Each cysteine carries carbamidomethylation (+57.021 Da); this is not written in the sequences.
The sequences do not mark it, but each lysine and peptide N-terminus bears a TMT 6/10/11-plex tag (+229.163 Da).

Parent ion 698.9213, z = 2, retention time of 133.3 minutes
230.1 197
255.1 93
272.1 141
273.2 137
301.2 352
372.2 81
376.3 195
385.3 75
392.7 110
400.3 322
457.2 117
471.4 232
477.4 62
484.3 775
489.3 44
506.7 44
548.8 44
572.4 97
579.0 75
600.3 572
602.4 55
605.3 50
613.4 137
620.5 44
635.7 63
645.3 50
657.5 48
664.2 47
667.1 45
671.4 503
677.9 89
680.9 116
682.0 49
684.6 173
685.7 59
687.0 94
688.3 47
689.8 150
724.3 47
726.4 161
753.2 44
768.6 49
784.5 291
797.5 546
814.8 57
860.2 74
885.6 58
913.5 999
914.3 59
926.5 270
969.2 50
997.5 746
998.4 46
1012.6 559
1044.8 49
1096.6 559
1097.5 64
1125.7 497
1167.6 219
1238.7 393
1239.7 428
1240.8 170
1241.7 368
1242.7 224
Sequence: AVAQ[Deamidated]ALEVIPR - almost certain, 99%
Modified residues: deamidation on Q4
Elemental formula: C60[13C]4H110N15[15N]O18
Bond coverage: 9 of 10
Stretches of unproven order: P10-R11
Annotation:
230.1 197 ?
255.1 93 y2-NH3+
272.1 141 y2+
273.2 137 ?
301.2 352 b1+
372.2 81 a2+
376.3 195 ?
385.3 75 y3+
392.7 110 ?
400.3 322 b2+
457.2 117 ?
471.4 232 b3+
477.4 62 ?
484.3 775 y4+
489.3 44 ?
506.7 44 ?
548.8 44 y10++
572.4 97 a4+
579.0 75 ?
600.3 572 b4+
602.4 55 ?
605.3 50 ?
613.4 137 y5+
620.5 44 ?
635.7 63 ?
645.3 50 ?
657.5 48 ?
664.2 47 ?
667.1 45 ?
671.4 503 b5+
677.9 89 ?
680.9 116 ?
682.0 49 ?
684.6 173 ?
685.7 59 ?
687.0 94 ?
688.3 47 ?
689.8 150 precursor-H2O++
724.3 47 ?
726.4 161 y6+
753.2 44 ?
768.6 49 ?
784.5 291 b6+
797.5 546 y7+
814.8 57 ?
860.2 74 ?
885.6 58 a7+
913.5 999 b7+
914.3 59 b7+ isotope
926.5 270 y8+
969.2 50 ?
997.5 746 y9+
998.4 46 y9+ isotope
1012.6 559 b8+
1044.8 49 ?
1096.6 559 y10+
1097.5 64 y10+ isotope
1125.7 497 b9+
1167.6 219 ?
1238.7 393 ?
1239.7 428 ?
1240.8 170 ?
1241.7 368 ?
1242.7 224 ?

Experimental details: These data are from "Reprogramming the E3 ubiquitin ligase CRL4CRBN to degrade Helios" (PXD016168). Sample: Homo sapiens. The sample: run type: fraction series; strain: Jurkat; material: cells; health: T-cell acute lymphoblastic leukemia cell line; time: 4 hours; tmt channels: vehicle (DMSO) x3, ALV1 1 µM, ALV2 1 µM; fraction: 4. The proteins were cleaved with trypsin. The mass spectrometer used was Orbitrap Fusion Lumos, with CID as the fragmentation method. Fragment tolerance: 0.5 m/z.